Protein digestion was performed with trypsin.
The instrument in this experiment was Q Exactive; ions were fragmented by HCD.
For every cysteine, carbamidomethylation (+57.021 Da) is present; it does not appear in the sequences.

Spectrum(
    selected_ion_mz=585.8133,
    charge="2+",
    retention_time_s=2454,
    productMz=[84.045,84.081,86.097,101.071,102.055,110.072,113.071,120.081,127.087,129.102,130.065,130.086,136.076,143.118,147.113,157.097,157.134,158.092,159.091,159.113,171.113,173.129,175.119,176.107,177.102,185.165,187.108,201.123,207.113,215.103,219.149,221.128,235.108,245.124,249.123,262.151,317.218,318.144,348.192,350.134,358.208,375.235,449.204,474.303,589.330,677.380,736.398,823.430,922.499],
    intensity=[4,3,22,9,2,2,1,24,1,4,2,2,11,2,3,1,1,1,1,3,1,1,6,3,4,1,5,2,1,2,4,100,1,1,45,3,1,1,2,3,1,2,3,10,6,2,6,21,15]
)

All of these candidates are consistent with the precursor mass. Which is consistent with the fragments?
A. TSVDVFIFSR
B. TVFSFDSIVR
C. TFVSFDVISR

Candidate C, TFVSFDVISR.

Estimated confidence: secure
Interpreted peaks: 86.097 is L/I immonium, 120.081 is F immonium, 158.092 is y1-NH3, 159.113 is internal-VS-CO, 173.129 is internal-IS-CO, 175.119 is y1, 187.108 is internal-VS, 201.123 is internal-IS, 207.113 is internal-SF-CO, 215.103 is internal-DV, 221.128 is a2, 235.108 is internal-SF, 245.124 is y2-NH3, 249.123 is b2, 262.151 is y2, 348.192 is b3, 350.134 is internal-SFD, 358.208 is y3-NH3, 375.235 is y3, 449.204 is internal-VSFD, 474.303 is y4, 589.330 is y5, 736.398 is y6, 823.430 is y7, 922.499 is y8